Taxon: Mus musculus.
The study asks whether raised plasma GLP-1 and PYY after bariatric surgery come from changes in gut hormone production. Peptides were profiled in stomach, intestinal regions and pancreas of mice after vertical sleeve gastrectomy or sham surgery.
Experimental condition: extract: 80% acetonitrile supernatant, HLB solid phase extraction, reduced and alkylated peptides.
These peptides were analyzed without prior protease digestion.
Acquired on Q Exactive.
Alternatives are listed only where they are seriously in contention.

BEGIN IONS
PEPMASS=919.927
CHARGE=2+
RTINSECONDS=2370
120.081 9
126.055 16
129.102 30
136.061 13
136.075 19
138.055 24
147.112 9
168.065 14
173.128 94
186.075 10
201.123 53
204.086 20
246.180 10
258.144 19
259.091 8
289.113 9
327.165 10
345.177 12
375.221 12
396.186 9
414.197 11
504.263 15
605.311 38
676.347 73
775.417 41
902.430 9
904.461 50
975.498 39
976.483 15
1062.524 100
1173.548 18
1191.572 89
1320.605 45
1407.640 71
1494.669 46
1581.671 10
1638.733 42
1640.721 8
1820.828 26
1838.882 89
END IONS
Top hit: SIGSSSEESAEVATEEVK
Certainty: 99%
Theoretical neutral mass: 1837.8429 Da
Intensity explained: 76%
Backbone bonds with an ion: 16 of 17
From protein: Alpha-S2-casein (CSN1S2, P02663)
Residues the ladder does not order: S1-I2
Fragment ions:
- 1062.524: y10
- 173.128: a2
- 1191.572: y11
- 676.347: y6
- 1407.640: y13
- 201.123: b2
- 904.461: y8
- 1494.669: y14
- 1320.605: y12
- 1638.733: y16
- 775.417: y7
- 975.498: y9
- 605.311: y5
- 129.102: y1-H2O
- 258.144: b3
- 1173.548: y11-H2O
- 504.263: y4
- 375.221: y3
- 345.177: b4
- 414.197: b5-H2O
- 327.165: b4-H2O
- 246.180: y2
- 147.112: y1
- 259.091: int(EE)